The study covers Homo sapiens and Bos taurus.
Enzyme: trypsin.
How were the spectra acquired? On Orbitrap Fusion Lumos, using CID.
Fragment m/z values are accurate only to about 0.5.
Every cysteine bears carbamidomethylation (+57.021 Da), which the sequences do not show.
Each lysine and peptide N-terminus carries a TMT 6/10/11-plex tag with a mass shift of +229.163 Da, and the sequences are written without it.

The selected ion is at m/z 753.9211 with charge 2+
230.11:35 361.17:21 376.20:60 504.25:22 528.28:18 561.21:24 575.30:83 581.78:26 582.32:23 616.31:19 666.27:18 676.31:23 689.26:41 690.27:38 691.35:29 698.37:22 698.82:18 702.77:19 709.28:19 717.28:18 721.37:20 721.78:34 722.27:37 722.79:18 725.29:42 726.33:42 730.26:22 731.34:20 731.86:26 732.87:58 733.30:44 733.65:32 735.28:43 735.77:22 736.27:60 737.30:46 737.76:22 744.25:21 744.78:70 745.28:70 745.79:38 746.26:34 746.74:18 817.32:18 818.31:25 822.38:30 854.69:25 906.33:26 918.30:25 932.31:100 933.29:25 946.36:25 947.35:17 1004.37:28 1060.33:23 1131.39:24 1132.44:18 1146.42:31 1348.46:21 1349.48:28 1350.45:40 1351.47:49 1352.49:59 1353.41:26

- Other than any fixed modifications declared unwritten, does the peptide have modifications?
  No modification to report.

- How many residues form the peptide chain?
  Residues: 9.

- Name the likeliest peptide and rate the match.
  {"MSLQQDQAK": "99%"}

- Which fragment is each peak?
  361.17 b1
376.20 y1
561.21 b3
575.30 y3
689.26 b4
690.27 y4
745.28 prec-H2O(2+)
817.32 b5
818.31 y5
932.31 b6
933.29 b6 isotope
946.36 y6
947.35 y6 isotope
1060.33 b7
1131.39 b8
1132.44 b8 isotope
1146.42 y8

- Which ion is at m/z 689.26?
  The ion observed at m/z 689.26 is b4. It represents the first 4 residues (MSLQ), charge 1+.

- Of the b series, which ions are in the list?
  b1, b3, b4, b5, b6, b7 and b8.

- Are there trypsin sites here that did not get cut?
  No.

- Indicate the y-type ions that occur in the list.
  y1, y3, y4, y5, y6 and y8.